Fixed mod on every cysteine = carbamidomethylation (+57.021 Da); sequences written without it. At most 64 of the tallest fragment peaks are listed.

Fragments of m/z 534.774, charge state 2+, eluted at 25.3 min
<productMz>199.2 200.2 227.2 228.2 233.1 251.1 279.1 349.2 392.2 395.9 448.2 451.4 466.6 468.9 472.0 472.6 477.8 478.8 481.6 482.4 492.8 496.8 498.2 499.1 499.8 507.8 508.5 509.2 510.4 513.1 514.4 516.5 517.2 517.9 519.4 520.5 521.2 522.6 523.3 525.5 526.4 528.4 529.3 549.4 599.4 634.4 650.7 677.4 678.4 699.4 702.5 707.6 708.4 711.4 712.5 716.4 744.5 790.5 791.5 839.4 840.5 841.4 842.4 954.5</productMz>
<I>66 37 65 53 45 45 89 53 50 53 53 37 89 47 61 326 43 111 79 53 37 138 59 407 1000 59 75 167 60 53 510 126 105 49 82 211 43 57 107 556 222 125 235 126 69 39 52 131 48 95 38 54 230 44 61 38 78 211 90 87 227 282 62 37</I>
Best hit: YDLQTVAMK
Confidence: confident
Modified residues: none | Molecular formula: C47H77N11O15S | Theoretical neutral mass: 1067.5321 Da | Share of listed intensity explained: 19% | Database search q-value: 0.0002 | Protein match: DNA polymerase I (polA, A0ABT5UP84) | Residues: 413-421 | Taxon: Eubacterium limosum | Stretches of unproven order: Y1-D2, M8-K9
Fragment ions: a2 (251.1), b2 (279.1), y3 (349.2), b3 (392.2), y7++ (395.9), y4 (448.2), parent-H2O++ (525.5), y5 (549.4), y6 (677.4), y6 13C (678.4), b6-H2O (702.5), y7 (790.5), b7 (791.5)

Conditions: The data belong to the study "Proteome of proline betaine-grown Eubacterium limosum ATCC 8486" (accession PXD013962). Sample origin: Eubacterium limosum. The digesting enzyme was trypsin. The instrument used was Orbitrap Fusion. Fragment m/z values are accurate only to about 0.5.